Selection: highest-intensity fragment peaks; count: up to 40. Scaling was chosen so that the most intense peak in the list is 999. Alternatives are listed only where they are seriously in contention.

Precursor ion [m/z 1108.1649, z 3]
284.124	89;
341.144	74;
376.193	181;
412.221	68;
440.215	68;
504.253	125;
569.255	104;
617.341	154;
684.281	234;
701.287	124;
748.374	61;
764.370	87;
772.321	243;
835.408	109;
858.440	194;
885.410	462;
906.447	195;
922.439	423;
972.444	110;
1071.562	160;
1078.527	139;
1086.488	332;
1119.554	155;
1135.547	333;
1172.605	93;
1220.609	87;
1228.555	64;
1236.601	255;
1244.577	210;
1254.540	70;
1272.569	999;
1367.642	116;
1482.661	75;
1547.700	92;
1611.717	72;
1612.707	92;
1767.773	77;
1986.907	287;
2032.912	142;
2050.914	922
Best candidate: VHGDYEAISGGWPGEGVEDMTGGVSAM(ox)LQSNR (prob. 0.99)
Chemical formula: C139H212N40O51S2
Monoisotopic mass: 3321.4667 Da
Matched intensity: 84%
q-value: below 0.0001
Protein: Calpain catalytic domain-containing protein (SMACR_04079, A0A8S8ZMG9)
Location: 322-353
Protein's organism: Sordaria macrospora
Stretches of unproven order: V1-E6, P13-E15, G23-V24, S30-R32
Peak labels:
284.124	89 (int(PGE));
341.144	74 (int(PGEG));
376.193	181 (y3);
412.221	68 (n/a);
440.215	68 (int(PGEGV));
504.253	125 (y4);
569.255	104 (int(PGEGVE));
617.341	154 (y5);
684.281	234 (n/a);
701.287	124 (b6);
748.374	61 (n/a);
764.370	87 (y6);
772.321	243 (b7);
835.408	109 (y7);
858.440	194 (y8-64);
885.410	462 (b8);
906.447	195 (n/a);
922.439	423 (y8);
972.444	110 (b9);
1071.562	160 (n/a);
1078.527	139 (y10);
1086.488	332 (b11);
1119.554	155 (n/a);
1135.547	333 (y11);
1172.605	93 (y12-64);
1220.609	87 (n/a);
1228.555	64 (n/a);
1236.601	255 (y12);
1244.577	210 (n/a);
1254.540	70 (b12-18);
1272.569	999 (b12);
1367.642	116 (y13);
1482.661	75 (y14);
1547.700	92 (y15-64);
1611.717	72 (y15);
1612.707	92 (b16);
1767.773	77 (y17);
1986.907	287 (y20-64);
2032.912	142 (y20-18);
2050.914	922 (y20)

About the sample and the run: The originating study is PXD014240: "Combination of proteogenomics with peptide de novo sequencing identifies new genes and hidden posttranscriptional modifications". Sample species: Sordaria macrospora. Sample conditions: strain: R19027 (wild type); genotype: wild type; genome: PRJNA391581; material: mycelium; time: 7 days; medium: BMM liquid medium; method: trypsin digestion, pH 8. Protease used: trypsin.